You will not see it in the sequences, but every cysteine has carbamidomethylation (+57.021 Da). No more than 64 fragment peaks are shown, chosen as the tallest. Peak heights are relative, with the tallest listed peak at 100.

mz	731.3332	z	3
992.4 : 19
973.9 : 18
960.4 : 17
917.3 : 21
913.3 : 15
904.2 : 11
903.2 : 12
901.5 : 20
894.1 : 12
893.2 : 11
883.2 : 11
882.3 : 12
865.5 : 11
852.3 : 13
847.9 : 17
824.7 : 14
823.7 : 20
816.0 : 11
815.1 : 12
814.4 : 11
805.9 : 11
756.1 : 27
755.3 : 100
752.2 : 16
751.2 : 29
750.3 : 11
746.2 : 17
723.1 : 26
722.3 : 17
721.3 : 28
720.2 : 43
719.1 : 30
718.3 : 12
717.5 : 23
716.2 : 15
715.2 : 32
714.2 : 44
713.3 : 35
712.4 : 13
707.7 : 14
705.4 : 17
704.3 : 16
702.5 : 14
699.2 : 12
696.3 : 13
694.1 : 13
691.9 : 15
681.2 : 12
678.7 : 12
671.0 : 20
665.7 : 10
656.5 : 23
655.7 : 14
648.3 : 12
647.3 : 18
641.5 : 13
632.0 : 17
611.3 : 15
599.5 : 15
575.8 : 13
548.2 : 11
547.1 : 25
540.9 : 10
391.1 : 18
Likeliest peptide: IHGNSGDQWSDLMGFGVSER (confidence 0.90)
Peak assignments: [(751.2, "y7"), (547.1, "y5"), (901.5, "b17^2"), (391.1, "y3"), (752.2, "y7 iso1"), (599.5, "y11^2 or b11^2"), (655.7, "b12^2"), (681.2, "b7"), (882.3, "y8")]

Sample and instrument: Digestion of the proteins employed trypsin. The peptide ions were fragmented by CID. Fragment masses are of low resolution, good to about 0.5 m/z.